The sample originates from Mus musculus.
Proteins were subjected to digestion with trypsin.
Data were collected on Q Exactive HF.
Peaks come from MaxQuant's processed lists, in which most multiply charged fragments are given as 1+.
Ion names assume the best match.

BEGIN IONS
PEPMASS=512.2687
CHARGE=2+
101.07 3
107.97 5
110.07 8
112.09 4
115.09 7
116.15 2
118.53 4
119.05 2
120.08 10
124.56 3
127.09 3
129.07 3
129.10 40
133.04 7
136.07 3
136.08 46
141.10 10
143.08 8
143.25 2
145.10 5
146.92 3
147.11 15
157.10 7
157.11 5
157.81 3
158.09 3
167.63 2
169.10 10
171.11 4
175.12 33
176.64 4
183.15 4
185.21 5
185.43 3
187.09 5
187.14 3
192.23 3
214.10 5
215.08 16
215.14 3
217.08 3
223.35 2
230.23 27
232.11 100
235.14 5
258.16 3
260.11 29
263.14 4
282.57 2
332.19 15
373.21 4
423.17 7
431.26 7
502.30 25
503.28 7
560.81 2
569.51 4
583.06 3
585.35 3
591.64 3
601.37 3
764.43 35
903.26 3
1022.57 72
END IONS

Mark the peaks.
a1 at 101.07; y1-H2O at 129.10; imm(Y) at 136.08; y1 at 147.11; a2 at 232.11; b2 at 260.11; b3 at 423.17; y4 at 431.26; y5 at 502.30; y6 at 601.37; y7 at 764.43

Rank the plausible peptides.
QMYVALNGK [very strong]

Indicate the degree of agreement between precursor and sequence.
The m/z should be 512.2682 in theory, so the error is +0.9 ppm.